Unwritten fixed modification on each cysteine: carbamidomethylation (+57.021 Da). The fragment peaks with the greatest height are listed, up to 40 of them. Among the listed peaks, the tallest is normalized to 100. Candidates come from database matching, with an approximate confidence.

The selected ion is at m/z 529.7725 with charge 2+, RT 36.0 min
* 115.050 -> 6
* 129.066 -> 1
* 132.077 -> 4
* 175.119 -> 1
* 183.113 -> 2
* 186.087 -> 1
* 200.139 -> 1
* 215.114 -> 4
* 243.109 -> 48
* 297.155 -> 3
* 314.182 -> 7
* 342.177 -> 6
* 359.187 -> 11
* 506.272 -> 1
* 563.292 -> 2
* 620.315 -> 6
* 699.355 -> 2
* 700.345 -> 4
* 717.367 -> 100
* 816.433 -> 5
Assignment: GGQVPGGPFSR
How sure: 0.99
Modified residues: none; Chemical formula: C46H71N15O14; Mass error: -0.0 ppm; Matched intensity: 95%; Organism: Homo sapiens; Measured neutral mass: 1057.530 Da; Residues whose order the peaks leave open: P8-S10
Annotation:
- 115.050: b2
- 175.119: y1
- 186.087: int. GQ
- 215.114: a3
- 243.109: b3
- 314.182: a4
- 342.177: b4
- 359.187: y7++
- 506.272: y4
- 563.292: y5
- 620.315: y6
- 699.355: y7-H2O
- 700.345: y7-NH3
- 717.367: y7
- 816.433: y8

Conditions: This one is from Homo sapiens. The digestion used trypsin. Fragmentation mode: HCD.